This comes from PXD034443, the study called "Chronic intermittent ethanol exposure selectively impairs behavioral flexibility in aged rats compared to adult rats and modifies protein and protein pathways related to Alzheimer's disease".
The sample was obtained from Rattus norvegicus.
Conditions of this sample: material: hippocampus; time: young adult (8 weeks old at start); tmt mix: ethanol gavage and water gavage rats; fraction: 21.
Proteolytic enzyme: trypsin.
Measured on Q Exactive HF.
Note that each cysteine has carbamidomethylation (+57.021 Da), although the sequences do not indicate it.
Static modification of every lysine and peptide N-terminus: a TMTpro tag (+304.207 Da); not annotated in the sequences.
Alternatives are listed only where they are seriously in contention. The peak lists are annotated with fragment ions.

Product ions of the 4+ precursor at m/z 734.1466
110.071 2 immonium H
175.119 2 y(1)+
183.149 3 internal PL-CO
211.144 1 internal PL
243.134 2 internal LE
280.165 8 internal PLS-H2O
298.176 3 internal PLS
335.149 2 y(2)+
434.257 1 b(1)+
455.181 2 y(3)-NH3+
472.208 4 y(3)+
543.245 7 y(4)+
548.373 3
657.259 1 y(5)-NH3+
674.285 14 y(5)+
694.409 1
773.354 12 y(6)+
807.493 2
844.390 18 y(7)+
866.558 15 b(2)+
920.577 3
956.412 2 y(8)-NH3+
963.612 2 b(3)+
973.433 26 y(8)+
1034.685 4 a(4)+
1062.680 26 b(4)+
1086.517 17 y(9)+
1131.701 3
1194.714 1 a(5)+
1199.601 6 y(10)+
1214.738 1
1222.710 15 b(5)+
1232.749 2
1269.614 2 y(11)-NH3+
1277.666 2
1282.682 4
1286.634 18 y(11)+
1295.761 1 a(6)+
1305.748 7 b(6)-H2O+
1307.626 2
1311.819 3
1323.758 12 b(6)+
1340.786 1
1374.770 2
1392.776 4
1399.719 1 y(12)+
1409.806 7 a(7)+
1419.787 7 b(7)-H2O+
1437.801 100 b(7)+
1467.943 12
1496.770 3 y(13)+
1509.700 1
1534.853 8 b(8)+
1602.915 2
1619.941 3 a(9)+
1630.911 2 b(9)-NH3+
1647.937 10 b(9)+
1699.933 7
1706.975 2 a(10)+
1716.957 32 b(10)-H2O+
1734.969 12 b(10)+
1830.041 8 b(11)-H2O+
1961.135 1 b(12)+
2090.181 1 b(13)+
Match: EKPVCTNPLSILEAVMAHCR
P(correct): 99%
Other contenders: nothing close
Modified residues: only the fixed ones
Formula: C114[13C]14H215N31[15N]4O36S3
Calculated monoisotopic mass: 2932.5582 Da
Intensity explained: 89%
Protein match: Cortactin-binding protein 2 (Cttnbp2, Q2IBD4)
Protein positions: 99-118
Organism: Rattus norvegicus
Order taken from the database: none